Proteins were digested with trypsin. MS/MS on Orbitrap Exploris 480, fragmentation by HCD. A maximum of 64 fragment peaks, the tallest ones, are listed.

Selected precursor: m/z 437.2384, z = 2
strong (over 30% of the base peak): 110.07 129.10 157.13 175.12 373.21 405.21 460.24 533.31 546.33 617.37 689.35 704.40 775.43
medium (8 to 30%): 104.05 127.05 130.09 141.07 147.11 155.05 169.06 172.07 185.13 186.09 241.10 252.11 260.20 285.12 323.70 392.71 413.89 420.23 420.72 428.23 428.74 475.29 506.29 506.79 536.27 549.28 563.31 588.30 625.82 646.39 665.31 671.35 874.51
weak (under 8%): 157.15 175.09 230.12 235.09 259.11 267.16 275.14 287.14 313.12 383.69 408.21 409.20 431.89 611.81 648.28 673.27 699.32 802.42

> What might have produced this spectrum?
#1 ALTQSPEK, probability 0.99

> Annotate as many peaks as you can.
  129.10 y1-H2O
  130.09 y1-NH3
  147.11 y1
  157.13 a2
  185.13 b2
  373.21 y3
  392.71 y7-H2O 2+
  428.23 p-H2O 2+
  460.24 y4
  588.30 y5
  689.35 y6
Likely co-fragmented peptide: ANNHVEIKTER/3 at m/z 437.57, with y1 175.12, b2 186.09, y3 405.21, y4 533.31, y5 646.39, b6 665.31, y6 775.43, y7 874.51